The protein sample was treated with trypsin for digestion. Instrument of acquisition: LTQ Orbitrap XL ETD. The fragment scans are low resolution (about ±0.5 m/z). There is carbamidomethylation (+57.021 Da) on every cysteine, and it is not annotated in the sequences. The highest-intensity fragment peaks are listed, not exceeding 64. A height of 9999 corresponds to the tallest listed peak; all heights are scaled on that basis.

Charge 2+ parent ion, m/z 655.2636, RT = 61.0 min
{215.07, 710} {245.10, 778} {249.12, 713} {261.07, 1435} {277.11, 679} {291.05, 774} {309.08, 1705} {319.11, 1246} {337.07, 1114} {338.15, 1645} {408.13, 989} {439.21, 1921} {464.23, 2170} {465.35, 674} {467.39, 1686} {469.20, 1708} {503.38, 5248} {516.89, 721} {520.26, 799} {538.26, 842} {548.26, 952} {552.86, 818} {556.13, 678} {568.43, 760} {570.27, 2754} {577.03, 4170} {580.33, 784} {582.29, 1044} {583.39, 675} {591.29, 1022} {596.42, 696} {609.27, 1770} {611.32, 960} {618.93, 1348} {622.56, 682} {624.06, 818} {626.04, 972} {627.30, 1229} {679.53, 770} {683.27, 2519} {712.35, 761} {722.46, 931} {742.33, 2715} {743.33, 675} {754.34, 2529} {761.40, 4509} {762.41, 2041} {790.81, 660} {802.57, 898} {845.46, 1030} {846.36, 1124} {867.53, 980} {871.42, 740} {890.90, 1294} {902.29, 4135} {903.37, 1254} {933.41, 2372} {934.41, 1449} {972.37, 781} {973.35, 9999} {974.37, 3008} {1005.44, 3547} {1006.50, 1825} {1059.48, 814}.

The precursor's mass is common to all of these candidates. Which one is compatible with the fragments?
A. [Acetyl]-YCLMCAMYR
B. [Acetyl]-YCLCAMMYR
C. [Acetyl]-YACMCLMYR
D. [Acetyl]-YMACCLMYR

Best fit: D

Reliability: 85%
What each peak is:
309.08	a2
319.11	b2-H2O
337.07	b2
338.15	y2
408.13	b3
469.20	y3
552.86	y8++
582.29	y4
742.33	y5
743.33	y5 isotope
902.29	y6
903.37	y6 isotope
972.37	b7
973.35	y7
974.37	y7 isotope